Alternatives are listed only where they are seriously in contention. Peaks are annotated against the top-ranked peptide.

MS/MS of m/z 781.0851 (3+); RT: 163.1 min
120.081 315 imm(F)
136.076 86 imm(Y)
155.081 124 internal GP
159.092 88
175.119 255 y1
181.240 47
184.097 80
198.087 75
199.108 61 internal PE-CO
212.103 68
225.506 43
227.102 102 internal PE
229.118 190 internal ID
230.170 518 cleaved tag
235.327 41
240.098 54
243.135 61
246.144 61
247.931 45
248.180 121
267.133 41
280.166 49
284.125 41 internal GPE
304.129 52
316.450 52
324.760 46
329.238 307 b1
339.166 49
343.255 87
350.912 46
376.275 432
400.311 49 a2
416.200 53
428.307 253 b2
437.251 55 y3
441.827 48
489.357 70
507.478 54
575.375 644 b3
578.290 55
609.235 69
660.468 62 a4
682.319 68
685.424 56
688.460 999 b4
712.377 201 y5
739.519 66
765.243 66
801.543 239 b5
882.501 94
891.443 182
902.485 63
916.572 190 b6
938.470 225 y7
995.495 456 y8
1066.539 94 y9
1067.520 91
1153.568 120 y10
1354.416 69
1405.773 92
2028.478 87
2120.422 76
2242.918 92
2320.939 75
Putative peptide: [TMT6plex]-VVFLIDGSQSAGPEFQYVR, 0.99
Elemental formula: C105[13C]4H166N25[15N]O31 | Matched intensity: 64% | Backbone bonds with an ion: 13 of 18 | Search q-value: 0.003 | Source protein: Collagen alpha-3(VI) chain (COL6A3, P12111) | Protein positions: 1234-1252 | Termini: one end was not made by the enzyme

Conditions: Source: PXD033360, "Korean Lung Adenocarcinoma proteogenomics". The biological material was derived from Homo sapiens. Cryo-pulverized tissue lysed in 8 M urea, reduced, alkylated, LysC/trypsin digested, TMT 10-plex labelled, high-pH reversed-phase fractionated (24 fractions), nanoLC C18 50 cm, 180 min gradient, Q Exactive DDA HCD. Recorded for this sample: material: lung tissue; clinical group: never-smoker lung adenocarcinoma without EGFR or ALK alteration; extract: tryptic peptides, high-pH reversed-phase fraction, global proteome; fraction: 12. The proteins underwent trypsin digestion. Instrument: Q Exactive; fragmentation: HCD.